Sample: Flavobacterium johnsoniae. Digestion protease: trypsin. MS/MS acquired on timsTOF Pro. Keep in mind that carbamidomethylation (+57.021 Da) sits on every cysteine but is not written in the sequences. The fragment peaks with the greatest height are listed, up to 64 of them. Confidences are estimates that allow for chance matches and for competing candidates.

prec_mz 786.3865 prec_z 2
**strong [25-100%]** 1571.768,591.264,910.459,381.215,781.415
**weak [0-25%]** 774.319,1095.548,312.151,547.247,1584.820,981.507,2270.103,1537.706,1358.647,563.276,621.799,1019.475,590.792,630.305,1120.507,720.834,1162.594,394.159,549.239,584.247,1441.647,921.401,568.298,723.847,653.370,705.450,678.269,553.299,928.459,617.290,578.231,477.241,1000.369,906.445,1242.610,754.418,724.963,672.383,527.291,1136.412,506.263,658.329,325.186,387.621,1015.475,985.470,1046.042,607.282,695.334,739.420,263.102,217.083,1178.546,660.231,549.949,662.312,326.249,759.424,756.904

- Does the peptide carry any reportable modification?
  No, none to report.

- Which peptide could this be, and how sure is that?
  ITDFNAEEVTAYAK
Confidence in the match: 99%

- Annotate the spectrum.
  b3-H2O (312.151) | y3 (381.215) | b4 (477.241) | y5 (553.299) | y11++ (621.799) | b6 (662.312) | y13-H2O++ (720.834) | b7-NH3 (774.319) | y7 (781.415) | y8 (910.459) | y9 (981.507) | b9 (1019.475) | y10 (1095.548) | b10 (1120.507) | y11 (1242.610) | y13-NH3 (1441.647) | parent (1571.768)